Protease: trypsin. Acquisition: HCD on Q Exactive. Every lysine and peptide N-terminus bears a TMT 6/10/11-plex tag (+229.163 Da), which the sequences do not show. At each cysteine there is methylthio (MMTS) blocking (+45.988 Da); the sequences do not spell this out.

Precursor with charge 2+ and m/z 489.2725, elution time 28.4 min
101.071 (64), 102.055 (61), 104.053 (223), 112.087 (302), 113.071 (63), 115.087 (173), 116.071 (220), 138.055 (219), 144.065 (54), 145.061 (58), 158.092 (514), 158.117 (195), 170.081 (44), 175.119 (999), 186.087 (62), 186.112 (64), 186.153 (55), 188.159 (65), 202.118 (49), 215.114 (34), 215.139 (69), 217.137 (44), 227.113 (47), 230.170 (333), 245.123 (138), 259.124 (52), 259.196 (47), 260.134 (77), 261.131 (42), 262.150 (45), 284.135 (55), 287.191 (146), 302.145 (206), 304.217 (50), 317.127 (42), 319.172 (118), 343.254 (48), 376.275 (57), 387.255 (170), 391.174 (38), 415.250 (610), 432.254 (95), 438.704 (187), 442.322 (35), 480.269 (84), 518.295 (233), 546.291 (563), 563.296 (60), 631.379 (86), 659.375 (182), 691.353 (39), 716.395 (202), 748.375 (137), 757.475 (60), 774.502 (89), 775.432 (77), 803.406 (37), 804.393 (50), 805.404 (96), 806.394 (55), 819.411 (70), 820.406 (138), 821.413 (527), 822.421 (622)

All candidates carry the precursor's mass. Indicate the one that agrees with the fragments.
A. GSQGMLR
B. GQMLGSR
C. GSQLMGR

B fits best. b and y ions that find a matching peak: 3 for A, 11 for B and 3 for C.

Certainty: 0.99
Peak annotations:
y1	175.119
y2	262.150
y3	319.172
y4	432.254
y5	563.296
y6	691.353
b1	287.191
b2	415.250
b3	546.291
b4	659.375
b5	716.395
y1-NH3	158.092
y2-NH3	245.123
y3-NH3	302.145
a1	259.196
a2	387.255
a3	518.295
a4	631.379
p-H2O^2	480.269
int(GS)	145.061
immonium Q	101.071
immonium M	104.053
immonium R-NH3	112.087
whole tag	230.170